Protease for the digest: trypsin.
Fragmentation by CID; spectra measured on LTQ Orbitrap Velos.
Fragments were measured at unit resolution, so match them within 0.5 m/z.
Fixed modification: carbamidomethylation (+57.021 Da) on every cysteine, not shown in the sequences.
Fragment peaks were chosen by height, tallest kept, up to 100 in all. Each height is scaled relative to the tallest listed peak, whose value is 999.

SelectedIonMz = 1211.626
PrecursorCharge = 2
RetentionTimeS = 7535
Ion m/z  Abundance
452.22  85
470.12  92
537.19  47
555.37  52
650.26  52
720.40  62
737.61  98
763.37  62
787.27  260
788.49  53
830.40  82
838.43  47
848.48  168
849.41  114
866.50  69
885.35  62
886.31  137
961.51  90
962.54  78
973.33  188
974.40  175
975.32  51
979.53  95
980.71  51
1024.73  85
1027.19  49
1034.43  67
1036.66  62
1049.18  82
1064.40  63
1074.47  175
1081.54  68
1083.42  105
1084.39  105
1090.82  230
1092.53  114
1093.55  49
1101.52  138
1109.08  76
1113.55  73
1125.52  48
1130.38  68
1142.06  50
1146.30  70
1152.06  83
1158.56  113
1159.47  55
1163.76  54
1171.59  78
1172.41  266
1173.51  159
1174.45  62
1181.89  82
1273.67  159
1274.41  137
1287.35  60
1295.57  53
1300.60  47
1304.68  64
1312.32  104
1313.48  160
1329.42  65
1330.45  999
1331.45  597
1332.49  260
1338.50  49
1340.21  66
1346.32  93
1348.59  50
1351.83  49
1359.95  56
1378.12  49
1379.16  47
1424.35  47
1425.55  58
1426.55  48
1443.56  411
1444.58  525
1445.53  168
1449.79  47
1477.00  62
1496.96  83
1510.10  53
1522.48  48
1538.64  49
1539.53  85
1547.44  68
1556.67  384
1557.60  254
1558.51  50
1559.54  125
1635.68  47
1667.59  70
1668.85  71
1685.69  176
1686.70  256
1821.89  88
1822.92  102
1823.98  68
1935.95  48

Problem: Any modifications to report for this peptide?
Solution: Modified: yes (a heavy SILAC label on K7 and a heavy SILAC label on R23).

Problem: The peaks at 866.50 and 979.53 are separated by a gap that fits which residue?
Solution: The match is leucine or isoleucine (L/I): gap 113.03, residue mass 113.08.

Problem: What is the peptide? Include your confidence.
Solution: ELSGTIK[+8.0142]EILGTAQSVGCNVDGR[+10.0083], probability 99%

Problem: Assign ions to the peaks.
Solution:
b(5)-H2O 470.12
b(7)-NH3 720.40
y(7) 787.27
a(8) 838.43
b(8)-H2O 848.48
b(8) 866.50
y(8) 886.31
b(9)-H2O 961.51
y(9) 973.33
b(9) 979.53
b(9) 13C 980.71
b(10)-H2O 1074.47
y(10)-H2O 1083.42
y(10)-NH3 1084.39
b(10) 1092.53
b(10) 13C 1093.55
y(10) 1101.52
y(11) 1172.41
y(11) 13C 1173.51
y(12) 1273.67
b(13)-NH3 1304.68
y(13)-NH3 1313.48
y(13) 1330.45
y(13) 13C 1331.45
y(14)-H2O 1425.55
y(14) 1443.56
b(14) 1449.79
y(15)-H2O 1538.64
y(15) 1556.67
y(15) 13C 1557.60
b(16) 1635.68
y(16) 1685.69
y(17) 1821.89
y(17) 13C 1822.92

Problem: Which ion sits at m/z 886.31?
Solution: Ion: y(8). m/z: 886.31. Corresponds to the last 8 residues (VGCNVDGR), charge 1+.

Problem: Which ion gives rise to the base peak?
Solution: The signal at m/z 1330.45 corresponds to y(13), namely the last 13 residues (GTAQSVGCNVDGR), charge 1+.

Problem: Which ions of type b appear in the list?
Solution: b8, b9, b10, b14 and b16.

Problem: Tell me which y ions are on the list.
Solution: y7, y8, y9, y10, y11, y12, y13, y14, y15, y16 and y17.